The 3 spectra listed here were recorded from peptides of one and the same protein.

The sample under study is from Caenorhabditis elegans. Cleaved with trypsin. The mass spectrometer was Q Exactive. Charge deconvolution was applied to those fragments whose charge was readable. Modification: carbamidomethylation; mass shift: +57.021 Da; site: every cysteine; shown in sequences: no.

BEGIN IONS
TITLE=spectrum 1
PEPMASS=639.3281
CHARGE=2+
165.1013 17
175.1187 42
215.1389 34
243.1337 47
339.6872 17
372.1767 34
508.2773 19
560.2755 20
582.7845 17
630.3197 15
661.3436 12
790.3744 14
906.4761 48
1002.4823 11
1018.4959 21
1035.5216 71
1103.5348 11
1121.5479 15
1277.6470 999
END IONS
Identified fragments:
175.1187: y1 +R
339.6872: y5++
906.4761: y7 +VE
1035.5216: y8 +E
582.7845: y9++ +E
243.1337: b2 +LE
372.1767: b3 +E
1103.5348: b9
661.3436: y5-NH3
1018.4959: y8-NH3
215.1389: a2
630.3197: precursor-H2O++
1277.6470: precursor
Best candidate: LEEVEEAFRR [very high, 99%]

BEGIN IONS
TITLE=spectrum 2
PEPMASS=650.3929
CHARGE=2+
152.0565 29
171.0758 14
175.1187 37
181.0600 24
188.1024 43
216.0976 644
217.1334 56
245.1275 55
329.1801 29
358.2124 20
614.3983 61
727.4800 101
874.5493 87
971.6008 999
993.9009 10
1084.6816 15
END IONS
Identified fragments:
175.1187: y1 +R
614.3983: y5
727.4800: y6 +L
874.5493: y7 +F
971.6008: y8 +P
1084.6816: y9 +I
216.0976: b2 +TN
329.1801: b3 +I
188.1024: a2
217.1334: internal PF-CO
245.1275: internal PF
358.2124: internal IPF
Best candidate: TNIPFLLNVLR [very high, 99%]

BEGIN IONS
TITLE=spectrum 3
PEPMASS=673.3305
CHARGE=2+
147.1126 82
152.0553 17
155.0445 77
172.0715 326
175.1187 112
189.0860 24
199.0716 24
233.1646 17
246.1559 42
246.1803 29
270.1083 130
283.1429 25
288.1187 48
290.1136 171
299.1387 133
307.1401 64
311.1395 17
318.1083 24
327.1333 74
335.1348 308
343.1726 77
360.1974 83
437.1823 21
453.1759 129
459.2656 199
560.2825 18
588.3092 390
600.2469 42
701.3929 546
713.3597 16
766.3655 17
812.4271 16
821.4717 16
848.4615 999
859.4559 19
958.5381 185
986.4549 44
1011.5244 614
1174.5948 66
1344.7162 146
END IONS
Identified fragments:
175.1187: y1 +R
246.1559: y2 +A
360.1974: y3 +N
459.2656: y4 +V
588.3092: y5 +E
701.3929: y6 +I
848.4615: y7 +F
1011.5244: y8 +Y
1174.5948: y9 +Y
172.0715: b2 +GN
335.1348: b3 +Y
986.4549: b8
343.1726: y3-NH3
155.0445: b2-NH3
318.1083: b3-NH3
307.1401: a3
283.1429: internal YF-CO
299.1387: internal YY-CO
311.1395: internal YF
327.1333: internal YY
Best candidate: GNYYFIEVNAR [very high, 99%]

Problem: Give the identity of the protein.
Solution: Pyruvate carboxylase 1 (pyc-1, O17732).

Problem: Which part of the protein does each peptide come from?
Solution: LEEVEEAFRR (205-214), GNYYFIEVNAR (313-323), TNIPFLLNVLR (452-462).

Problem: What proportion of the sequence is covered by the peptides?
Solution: 32 of 1175 residues covered (3%).